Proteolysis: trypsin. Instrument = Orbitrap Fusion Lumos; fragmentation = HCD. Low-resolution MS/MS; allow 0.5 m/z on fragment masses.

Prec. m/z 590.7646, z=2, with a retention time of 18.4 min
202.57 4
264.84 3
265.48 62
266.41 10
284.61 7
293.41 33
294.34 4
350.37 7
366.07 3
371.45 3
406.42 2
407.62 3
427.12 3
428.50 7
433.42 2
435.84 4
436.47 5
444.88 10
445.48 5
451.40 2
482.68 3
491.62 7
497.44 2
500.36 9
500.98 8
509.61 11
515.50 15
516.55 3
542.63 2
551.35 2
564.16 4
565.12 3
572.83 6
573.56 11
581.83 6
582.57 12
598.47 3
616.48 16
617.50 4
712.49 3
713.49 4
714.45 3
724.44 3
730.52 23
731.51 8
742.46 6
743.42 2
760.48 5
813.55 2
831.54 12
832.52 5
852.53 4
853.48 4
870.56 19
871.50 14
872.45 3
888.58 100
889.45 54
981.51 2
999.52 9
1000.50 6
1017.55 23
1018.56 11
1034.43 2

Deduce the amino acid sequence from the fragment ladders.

Taking the precursor at m/z 590.7646 with its charge of 2+, we get a neutral mass of 1179.515 Da.

From the C-terminus, the y series, with water plus one proton (19.018) as its origin:
y ion 371.45: +352.43 = an unresolved gap
y ion 428.50: +57.05 = G
y ion 515.50: +87.00 = S
y ion 616.48: +100.98 = T
y ion 730.52: +114.04 = N
y ion 831.54: +101.02 = T
y ion 888.58: +57.04 = G
Mass difference, last y ion to MH+: 291.94 = perhaps E + Y (order unknown)

For the b series, read from the N-terminus and start from a proton (1.007):
b2 293.41: +292.40 = perhaps E + Y (order unknown)
b3 350.37: +56.96 = G
b4 451.40: +101.03 = T
b ion 1034.43: +583.03 = an unresolved gap
Step from the last b ion to MH+ less water: 128.08 = K/Q

Given the precursor mass, the b ion at 1034.43 and the y ion at 371.45 break bonds that are 224.35 apart: perhaps H + S (order unknown)

These steps get as far as <gap 292.40>GTNTSG<gap 224.35>(K/Q), leaving the gaps open.

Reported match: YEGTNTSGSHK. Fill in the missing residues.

292.40 Da is YE, whose residues add up to 292.106.
224.35 Da is SH, whose residues add up to 224.091.
Calculated mass 1179.516 Da; observed 1179.515 Da.

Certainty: 99%
Peak assignments:
mz,ion
371.45,y3+
428.50,y4+
515.50,y5+
616.48,y6+
730.52,y7+
831.54,y8+
888.58,y9+
444.88,y9++
509.61,y10++
293.41,b2+
350.37,b3+
451.40,b4+
1034.43,b10+
497.44,y5-H2O+
598.47,y6-H2O+
712.49,y7-H2O+
713.49,y7-NH3+
813.55,y8-H2O+
870.56,y9-H2O+
999.52,y10-H2O+
433.42,b4-H2O+
265.48,a2+
1017.55,y10+ or b10-NH3+
516.55,y5+ isotope
617.50,y6+ isotope
731.51,y7+ isotope
832.52,y8+ isotope
889.45,y9+ isotope
1000.50,y10-H2O+ isotope